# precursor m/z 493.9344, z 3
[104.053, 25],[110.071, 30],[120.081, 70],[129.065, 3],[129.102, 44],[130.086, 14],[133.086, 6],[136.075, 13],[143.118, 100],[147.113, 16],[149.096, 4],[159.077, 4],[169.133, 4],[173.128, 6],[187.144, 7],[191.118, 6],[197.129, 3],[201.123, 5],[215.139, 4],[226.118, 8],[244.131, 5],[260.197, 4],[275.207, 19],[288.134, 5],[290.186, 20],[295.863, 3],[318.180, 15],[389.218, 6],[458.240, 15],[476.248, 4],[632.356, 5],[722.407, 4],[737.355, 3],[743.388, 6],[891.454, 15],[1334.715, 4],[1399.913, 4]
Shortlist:
* [+57.0215]-IFASIMQEIDKK	0.70
* none of these	0.30
Observed mass: 1478.781 Da
Marked peaks: {"147.113": "y_1", "275.207": "y_2", "632.356": "y_5", "891.454": "y_7", "318.180": "b_2", "389.218": "b_3", "476.248": "b_4", "129.102": "y_1-H2O", "130.086": "y_1-NH3", "743.388": "y_6-NH3", "458.240": "b_4-H2O", "143.118": "a_1", "290.186": "a_2", "159.077": "AS internal", "173.128": "SI-CO internal", "201.123": "SI internal", "244.131": "DK internal", "104.053": "imm(M)", "120.081": "imm(F)"}

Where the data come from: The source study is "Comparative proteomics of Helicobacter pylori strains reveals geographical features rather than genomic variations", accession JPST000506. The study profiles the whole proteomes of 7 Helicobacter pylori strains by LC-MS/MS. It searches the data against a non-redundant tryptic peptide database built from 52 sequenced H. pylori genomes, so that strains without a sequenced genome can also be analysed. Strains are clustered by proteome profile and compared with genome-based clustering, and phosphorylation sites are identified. Conditions of this sample: organism: Helicobacter pylori. Digested with trypsin.